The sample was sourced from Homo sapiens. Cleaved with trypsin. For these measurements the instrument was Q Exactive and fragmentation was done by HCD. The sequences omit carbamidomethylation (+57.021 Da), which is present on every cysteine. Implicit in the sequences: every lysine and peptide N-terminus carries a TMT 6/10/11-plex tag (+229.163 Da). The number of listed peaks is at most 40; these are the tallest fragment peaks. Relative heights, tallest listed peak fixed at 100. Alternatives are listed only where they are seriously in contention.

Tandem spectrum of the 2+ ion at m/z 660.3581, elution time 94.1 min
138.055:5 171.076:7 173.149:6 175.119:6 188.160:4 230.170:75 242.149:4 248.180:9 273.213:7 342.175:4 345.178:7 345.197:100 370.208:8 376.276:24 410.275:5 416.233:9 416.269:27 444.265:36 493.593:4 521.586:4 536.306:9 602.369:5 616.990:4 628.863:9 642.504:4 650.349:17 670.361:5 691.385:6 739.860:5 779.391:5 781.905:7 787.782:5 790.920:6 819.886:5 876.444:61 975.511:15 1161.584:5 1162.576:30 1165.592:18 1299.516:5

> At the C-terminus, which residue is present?
The residue is lysine (K).

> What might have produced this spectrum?
DVPENCK 99%

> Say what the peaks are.
345.20 is b1 | 230.17 is whole tag | 876.44 is y5 | 444.27 is b2 | 416.27 is a2 | 376.28 is y1 | 650.35 is y3 | 975.51 is y6 | 536.31 is y2 | 779.39 is y4 | 670.36 is b4

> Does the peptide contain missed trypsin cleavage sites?
Missed sites: 0.

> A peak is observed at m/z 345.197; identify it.
Ion b1 is the peak at m/z 345.197: the first residue (D), charge 1+.

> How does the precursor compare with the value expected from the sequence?
Calc. m/z 660.3551, error +4.5 ppm.